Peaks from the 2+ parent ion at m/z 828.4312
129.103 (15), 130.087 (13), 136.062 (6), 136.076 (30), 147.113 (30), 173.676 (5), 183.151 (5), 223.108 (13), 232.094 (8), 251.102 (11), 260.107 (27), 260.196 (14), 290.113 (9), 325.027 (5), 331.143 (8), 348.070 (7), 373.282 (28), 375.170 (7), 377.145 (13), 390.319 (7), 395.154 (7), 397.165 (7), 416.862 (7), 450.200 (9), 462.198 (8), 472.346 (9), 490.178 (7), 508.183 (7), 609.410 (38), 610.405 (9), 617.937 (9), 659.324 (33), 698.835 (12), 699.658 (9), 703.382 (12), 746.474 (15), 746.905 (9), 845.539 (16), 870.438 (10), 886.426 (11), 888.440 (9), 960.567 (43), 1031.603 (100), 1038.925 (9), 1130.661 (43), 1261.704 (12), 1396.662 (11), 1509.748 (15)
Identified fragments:
1031.603: y9
960.567: y8
1130.661: y10
609.410: y5
147.113: y1
136.076: imm. Y
373.282: y3
845.539: y7
129.103: y1-H2O
746.474: y6
1509.748: b14
260.196: y2
377.145: b4-H2O
223.108: a2
130.087: y1-NH3
703.382: y13 2+
698.835: b13 2+
1261.704: y11
251.102: b2
1396.662: b13
472.346: y4
746.905: y14 2+
290.113: b3-H2O
232.094: int(SGS)
508.183: b5-H2O
395.154: b4
375.170: int(GSMV)
Potential peptides: {"YSGSMVADVHHVLIK": "99%"}
Formula: C74H118N20O21S
Monoisotopic mass: 1654.8501 Da
Precursor mass error: -1.4 ppm
Intensity explained: 72%

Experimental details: Recorded for this sample: organism: Helicobacter pylori. Proteolytic enzyme: trypsin.